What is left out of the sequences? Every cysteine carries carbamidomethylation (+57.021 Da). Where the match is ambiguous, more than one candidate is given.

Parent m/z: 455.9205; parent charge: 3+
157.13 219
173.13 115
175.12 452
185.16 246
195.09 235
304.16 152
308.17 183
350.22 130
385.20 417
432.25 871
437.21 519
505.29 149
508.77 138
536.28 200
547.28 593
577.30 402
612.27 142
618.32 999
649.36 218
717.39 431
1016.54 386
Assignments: 175.12 (y1), 304.16 (y2), 432.25 (y3), 547.28 (y4), 618.32 (y5), 717.39 (y6), 1016.54 (y9), 508.77 (y9^2+), 577.30 (y10^2+), 385.20 (y10^3+), 350.22 (b3), 649.36 (b6), 185.16 (a2), 195.09 (HG internal), 308.17 (LHG internal), 437.21 (HGLE internal)
Top candidate: VLHGLEVADKER
Est. probability: 99%
Molecular formula: C59H100N18O19
Matched intensity: 89%
Backbone bonds with an ion: 8 of 11
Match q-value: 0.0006
Order not fixed by the main ion series: V1-L2, G4-E6

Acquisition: Recorded for this sample: organism: Trichodesmium; material: colonies of mixed morphology; setting: open ocean surface, subtropical Atlantic; extract: SDS protein extract, tryptic digest. Digestion enzyme: trypsin. What were the spectra measured on? Q Exactive HF.